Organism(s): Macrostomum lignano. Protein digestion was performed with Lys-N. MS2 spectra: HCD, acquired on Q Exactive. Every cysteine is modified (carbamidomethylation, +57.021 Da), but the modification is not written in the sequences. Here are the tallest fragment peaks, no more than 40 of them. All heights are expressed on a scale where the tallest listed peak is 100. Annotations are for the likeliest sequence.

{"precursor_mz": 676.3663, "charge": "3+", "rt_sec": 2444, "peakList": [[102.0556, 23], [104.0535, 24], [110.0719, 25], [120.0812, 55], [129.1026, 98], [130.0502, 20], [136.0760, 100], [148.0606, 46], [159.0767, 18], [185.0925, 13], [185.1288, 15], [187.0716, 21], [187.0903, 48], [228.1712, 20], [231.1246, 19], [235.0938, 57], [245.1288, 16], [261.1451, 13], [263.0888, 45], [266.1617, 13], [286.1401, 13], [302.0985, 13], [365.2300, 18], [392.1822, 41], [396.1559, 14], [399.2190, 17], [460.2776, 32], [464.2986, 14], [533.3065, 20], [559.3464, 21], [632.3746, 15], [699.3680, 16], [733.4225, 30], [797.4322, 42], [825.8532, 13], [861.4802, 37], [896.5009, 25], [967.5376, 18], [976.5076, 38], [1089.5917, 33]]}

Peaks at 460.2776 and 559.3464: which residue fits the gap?
The separation is 99.0688, consistent with valine (V) at residue mass 99.0684.

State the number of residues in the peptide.
19 residues in total.

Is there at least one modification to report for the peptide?
No modifications to list.

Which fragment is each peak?
102.0556 immonium E; 110.0719 immonium H; 120.0812 immonium F; 130.0502 y1-18; 148.0606 y1; 261.1451 y2; 266.1617 b2; 286.1401 internal GEV; 302.0985 internal GED; 365.2300 b3; 399.2190 b7^2+; 460.2776 y4; 464.2986 b4; 559.3464 y5; 797.4322 b7; 896.5009 b8; 967.5376 b9

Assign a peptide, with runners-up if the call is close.
- KHVVFGEVATGEDVVKAIE, confident, 99%

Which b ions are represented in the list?
b2, b3, b4, b7, b8 and b9.

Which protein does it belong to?
peptidylprolyl isomerase (A0A1I8JIX7), residues 1361 to 1379 (shared; other genes: 4).

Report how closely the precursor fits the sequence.
The mass error is +1.8 ppm, as the calculated m/z is 676.3651.

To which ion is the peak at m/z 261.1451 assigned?
m/z 261.1451, ion y2, the last 2 residues (IE), charge 1+.